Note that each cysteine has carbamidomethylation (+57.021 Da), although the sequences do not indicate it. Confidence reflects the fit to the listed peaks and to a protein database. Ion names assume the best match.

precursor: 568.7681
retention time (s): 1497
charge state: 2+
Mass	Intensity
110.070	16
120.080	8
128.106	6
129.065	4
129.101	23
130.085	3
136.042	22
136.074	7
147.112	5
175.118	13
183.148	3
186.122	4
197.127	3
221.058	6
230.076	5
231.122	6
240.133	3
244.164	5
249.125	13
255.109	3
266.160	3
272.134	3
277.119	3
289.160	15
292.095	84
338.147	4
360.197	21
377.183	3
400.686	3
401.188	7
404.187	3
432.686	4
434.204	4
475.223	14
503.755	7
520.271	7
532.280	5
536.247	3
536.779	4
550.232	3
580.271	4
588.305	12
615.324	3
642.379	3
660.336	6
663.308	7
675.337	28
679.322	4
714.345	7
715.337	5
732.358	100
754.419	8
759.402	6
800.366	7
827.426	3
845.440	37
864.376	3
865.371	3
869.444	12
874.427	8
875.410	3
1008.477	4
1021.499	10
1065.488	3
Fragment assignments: 175.118 is y1 +R; 289.160 is y2 +N; 360.197 is y3 +A; 475.223 is y4 +D; 588.305 is y5 +I; 675.337 is y6 +S; 732.358 is y7 +G; 845.440 is y8 +L; 1008.477 is y9 +M[Dioxidation]; 1065.488 is y10 +G; 129.065 is b2 +AG; 292.095 is b3 +M[Dioxidation]; 272.134 is y2-NH3; 714.345 is y7-H2O; 715.337 is y7-NH3; 827.426 is y8-H2O; 221.058 is internal-GM[Dioxidation]; 249.125 is internal-M[Dioxidation]L-CO; 277.119 is internal-M[Dioxidation]L
Candidate sequences:
- AGM[Dioxidation]LGSIDANR (90%)
PTMs: dioxidation on M3; Monoisotopic mass: 1135.5292 Da; Intensity explained: 58%; Measured neutral mass: 1135.522 Da; Order not shown by the fragments: none

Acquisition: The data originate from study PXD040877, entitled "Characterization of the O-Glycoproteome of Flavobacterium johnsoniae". The origin of the sample is Flavobacterium johnsoniae UW101. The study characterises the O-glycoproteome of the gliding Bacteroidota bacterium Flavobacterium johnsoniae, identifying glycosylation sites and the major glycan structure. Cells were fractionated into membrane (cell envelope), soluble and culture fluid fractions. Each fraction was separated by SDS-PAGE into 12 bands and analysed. Conditions of this sample: strain: UW101; material: soluble fraction; extract: SDS-PAGE gel bands, trypsin digest. The digest was prepared with trypsin. The peptides were measured on Orbitrap Fusion Lumos.